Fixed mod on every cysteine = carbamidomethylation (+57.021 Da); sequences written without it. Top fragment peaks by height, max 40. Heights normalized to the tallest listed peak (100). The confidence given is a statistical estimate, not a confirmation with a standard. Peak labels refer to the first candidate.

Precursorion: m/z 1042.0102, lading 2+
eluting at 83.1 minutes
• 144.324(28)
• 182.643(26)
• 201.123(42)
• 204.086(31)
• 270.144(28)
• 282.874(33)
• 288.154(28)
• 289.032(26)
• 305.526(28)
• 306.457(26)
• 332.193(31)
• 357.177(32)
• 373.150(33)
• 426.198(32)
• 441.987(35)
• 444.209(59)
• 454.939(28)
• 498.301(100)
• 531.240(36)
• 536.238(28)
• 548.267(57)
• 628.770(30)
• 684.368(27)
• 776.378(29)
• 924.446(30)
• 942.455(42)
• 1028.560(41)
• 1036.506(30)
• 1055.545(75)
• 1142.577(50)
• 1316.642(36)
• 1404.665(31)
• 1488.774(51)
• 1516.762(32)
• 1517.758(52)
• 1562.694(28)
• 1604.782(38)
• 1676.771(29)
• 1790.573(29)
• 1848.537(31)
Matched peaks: y2-H2O at 201.123 | y3-H2O at 288.154 | b4 at 498.301 | b6 at 684.368 | b10-H2O at 924.446 | b10 at 942.455 | b11 at 1055.545 | b12 at 1142.577 | b14 at 1316.642 | b16 at 1516.762 | b16 iso1 at 1517.758
Match: RLLDGEGGGSISSSSLSSSSLS, very likely
Mods: none | Calculated monoisotopic mass: 2082.0077 Da | Explained intensity: 35% | Backbone bonds with an ion: 7 of 21 | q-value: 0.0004 | Source protein: Keratin, type I cytoskeletal 13-like (LOC115575999, A0A671WEC4) | Residues: 401-422 | Precursor neutral mass: 2082.006 Da | Peptide ends: one end was not made by the enzyme

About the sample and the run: In terms of species, the sample is from Sparus aurata. Sample details: material: skin mucus; treatment: hypoxia. Protease: trypsin. Analysis was carried out on Q Exactive.